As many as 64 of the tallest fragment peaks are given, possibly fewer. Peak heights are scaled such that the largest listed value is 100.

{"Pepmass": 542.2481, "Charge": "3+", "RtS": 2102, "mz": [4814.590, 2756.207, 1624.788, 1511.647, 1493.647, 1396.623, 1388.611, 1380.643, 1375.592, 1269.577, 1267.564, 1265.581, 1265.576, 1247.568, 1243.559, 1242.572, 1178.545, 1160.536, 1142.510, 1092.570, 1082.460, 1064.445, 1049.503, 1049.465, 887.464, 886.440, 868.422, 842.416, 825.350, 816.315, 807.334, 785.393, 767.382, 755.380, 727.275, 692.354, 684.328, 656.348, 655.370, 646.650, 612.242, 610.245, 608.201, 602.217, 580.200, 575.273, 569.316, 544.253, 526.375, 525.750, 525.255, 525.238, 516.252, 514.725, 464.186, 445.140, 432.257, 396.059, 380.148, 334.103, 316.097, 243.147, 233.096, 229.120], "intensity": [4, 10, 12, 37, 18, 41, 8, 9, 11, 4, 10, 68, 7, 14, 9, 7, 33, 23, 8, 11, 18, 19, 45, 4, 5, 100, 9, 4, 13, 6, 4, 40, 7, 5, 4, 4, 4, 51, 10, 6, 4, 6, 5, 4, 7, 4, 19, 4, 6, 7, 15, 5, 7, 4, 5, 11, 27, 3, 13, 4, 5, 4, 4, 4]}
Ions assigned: 432.257 = y4; 569.316 = y5 +H; 656.348 = y6 +S; 785.393 = y7 +E; 886.440 = y8 +T; 1049.503 = y9 +Y; 525.255 = y9++; 1178.545 = y10 +E; 1265.576 = y11 +S; 1396.623 = y12 +M; 1511.647 = y13 +D; 229.120 = b2 +ID; 767.382 = y7-H2O; 868.422 = y8-H2O; 516.252 = y9-H2O++; 1160.536 = y10-H2O; 1247.568 = y11-H2O; 1493.647 = y13-H2O; 380.148 = internal SEY
Plausible peptides:
1) IDMSEYTESHSVAR: high
Matched intensity: 58%; Measured neutral mass: 1623.722 Da

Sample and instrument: The biological material was derived from Adineta vaga. Conditions of this sample: material: whole animal soluble protein extract. The protease here was trypsin. Mass spectrometer used: timsTOF Pro.